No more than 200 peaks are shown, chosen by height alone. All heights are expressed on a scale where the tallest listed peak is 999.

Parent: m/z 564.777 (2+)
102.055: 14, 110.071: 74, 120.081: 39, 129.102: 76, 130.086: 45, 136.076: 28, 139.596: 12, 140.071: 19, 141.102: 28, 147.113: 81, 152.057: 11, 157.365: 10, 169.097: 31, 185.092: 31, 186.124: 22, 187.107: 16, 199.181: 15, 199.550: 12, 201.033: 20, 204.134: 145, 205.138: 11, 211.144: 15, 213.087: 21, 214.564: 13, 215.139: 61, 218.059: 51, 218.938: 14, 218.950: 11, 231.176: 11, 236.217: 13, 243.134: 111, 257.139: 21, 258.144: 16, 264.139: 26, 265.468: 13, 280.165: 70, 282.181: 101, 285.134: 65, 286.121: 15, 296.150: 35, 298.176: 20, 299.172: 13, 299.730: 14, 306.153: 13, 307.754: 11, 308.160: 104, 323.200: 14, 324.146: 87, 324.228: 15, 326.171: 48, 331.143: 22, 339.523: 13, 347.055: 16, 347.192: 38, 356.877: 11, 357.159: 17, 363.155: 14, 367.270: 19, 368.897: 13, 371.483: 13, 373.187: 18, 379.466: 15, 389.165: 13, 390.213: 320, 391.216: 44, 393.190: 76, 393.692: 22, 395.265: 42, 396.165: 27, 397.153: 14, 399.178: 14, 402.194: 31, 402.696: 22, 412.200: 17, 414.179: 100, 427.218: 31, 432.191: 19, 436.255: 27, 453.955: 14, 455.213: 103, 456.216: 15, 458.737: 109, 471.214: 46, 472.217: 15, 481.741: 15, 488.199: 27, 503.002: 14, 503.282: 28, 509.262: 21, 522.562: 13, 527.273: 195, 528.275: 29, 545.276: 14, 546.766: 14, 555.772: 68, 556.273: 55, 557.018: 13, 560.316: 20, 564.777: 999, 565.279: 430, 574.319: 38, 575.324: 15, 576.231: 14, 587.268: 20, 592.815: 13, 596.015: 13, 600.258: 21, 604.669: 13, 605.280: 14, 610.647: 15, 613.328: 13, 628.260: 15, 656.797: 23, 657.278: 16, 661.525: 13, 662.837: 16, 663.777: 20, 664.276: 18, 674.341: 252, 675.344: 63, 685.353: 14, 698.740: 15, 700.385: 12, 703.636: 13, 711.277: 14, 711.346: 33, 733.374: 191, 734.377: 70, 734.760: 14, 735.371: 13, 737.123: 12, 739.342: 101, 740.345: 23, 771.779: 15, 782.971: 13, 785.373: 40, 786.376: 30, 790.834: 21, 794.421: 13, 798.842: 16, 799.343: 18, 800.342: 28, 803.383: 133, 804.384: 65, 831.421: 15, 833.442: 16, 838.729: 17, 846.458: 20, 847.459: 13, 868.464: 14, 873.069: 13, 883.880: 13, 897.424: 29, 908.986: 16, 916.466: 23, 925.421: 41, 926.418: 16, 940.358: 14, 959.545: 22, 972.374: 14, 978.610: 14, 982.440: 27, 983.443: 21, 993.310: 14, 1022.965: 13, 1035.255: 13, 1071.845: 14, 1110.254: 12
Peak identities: 147.113 -> y1 +K, 204.134 -> y2 +G, 390.213 -> y3 +W, 527.273 -> y4 +H, 264.139 -> y4²⁺, 674.341 -> y5 +F, 803.383 -> y6 +E, 402.194 -> y6²⁺, 916.466 -> y7 +L, 458.737 -> y7²⁺, 509.262 -> y8²⁺ +T, 213.087 -> b2 +[-17.0265]-QT, 326.171 -> b3 +L, 455.213 -> b4 +E, 739.342 -> b6 +FH, 925.421 -> b7 +W, 982.440 -> b8 +G, 129.102 -> y1-H2O, 130.086 -> y1-NH3, 186.124 -> y2-H2O, 187.107 -> y2-NH3, 373.187 -> y3-NH3, 785.373 -> y6-H2O, 393.190 -> y6-H2O²⁺, 308.160 -> b3-H2O, 185.092 -> a2, 298.176 -> a3, 427.218 -> a4, 711.346 -> a6, 897.424 -> a7, 555.772 -> parent-H2O²⁺, 564.777 -> parent²⁺, 215.139 -> TL internal, 243.134 -> LE internal, 257.139 -> FH-CO internal, 285.134 -> FH internal, 296.150 -> HW-CO internal, 324.146 -> HW internal, 396.165 -> EFH-H2O internal, 414.179 -> EFH internal, 471.214 -> FHW internal, 600.258 -> EFHW internal, 102.055 -> immonium E, 110.071 -> immonium H, 120.081 -> immonium F, 205.138 -> y2+i, 391.216 -> y3+i, 393.692 -> y6-H2O²⁺+i, 402.696 -> y6²⁺+i, 456.216 -> b4+i, 472.217 -> FHW internal+i, 528.275 -> y4+i, 556.273 -> parent-H2O²⁺+i, 565.279 -> parent²⁺+i, 675.344 -> y5+i, 740.345 -> b6+i, 786.376 -> y6-H2O+i, 804.384 -> y6+i, 926.418 -> b7+i, 983.443 -> b8+i
Likeliest peptide: [-17.0265]-QTLEFHWGK
ID confidence: high
Runners-up: n/a
Modified residues: cyclisation to pyroglutamate on the N-terminus | Molecular formula: C54H73N13O14 | Monoisotopic mass: 1127.5400 Da | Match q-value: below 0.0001
Likely interfering peptide: APLIPGMMAVK/2 at m/z 564.32, with 169.097 -> b2, 282.181 -> b3, 395.265 -> b4, 733.374 -> y7, 846.458 -> y8, 959.545 -> y9

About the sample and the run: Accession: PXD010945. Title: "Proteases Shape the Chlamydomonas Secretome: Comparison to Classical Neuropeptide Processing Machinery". The material is from Chlamydomonas reinhardtii. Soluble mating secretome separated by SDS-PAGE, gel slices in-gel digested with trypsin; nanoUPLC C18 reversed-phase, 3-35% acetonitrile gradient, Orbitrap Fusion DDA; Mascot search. Recorded for this sample: material: soluble secretome of mating gametes; extract: SDS-PAGE gel slice, tryptic digest. Protease: trypsin. The experiment used Orbitrap Fusion as its mass spectrometer.